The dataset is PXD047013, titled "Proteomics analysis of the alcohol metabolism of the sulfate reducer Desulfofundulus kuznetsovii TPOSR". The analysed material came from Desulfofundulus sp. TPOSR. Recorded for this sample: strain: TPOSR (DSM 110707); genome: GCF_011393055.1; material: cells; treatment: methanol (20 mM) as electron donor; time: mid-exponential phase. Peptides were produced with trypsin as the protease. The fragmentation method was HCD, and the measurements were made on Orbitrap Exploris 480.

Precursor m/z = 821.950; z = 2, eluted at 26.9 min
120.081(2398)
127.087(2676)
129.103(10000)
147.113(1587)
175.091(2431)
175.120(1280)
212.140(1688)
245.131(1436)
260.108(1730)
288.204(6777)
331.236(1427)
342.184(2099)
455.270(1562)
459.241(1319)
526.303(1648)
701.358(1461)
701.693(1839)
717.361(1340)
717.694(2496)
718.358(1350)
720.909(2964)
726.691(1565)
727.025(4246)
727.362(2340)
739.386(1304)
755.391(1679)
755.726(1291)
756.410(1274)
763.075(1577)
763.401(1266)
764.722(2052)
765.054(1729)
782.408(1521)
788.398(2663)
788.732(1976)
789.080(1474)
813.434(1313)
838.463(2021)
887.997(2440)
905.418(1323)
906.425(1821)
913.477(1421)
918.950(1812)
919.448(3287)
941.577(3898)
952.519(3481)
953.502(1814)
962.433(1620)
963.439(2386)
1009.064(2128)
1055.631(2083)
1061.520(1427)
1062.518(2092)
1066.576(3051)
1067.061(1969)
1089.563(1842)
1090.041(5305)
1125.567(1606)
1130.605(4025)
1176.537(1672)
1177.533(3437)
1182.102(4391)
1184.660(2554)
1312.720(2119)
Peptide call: MAKQENPLTDAIALK (prob. 0.90)
Modifications: none
Theoretical neutral mass: 1641.8760 Da
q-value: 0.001
Measured neutral mass: 1641.885 Da
Peptide ends: one end was not made by the enzyme
What each peak is: 147.113 is y1 | 331.236 is y3 | 941.577 is y9 | 1184.660 is y11 | 1312.720 is y12 | 720.909 is y13++ | 459.241 is b4 | 129.103 is y1-H2O | 175.091 is a2 | 813.434 is precursor-NH3++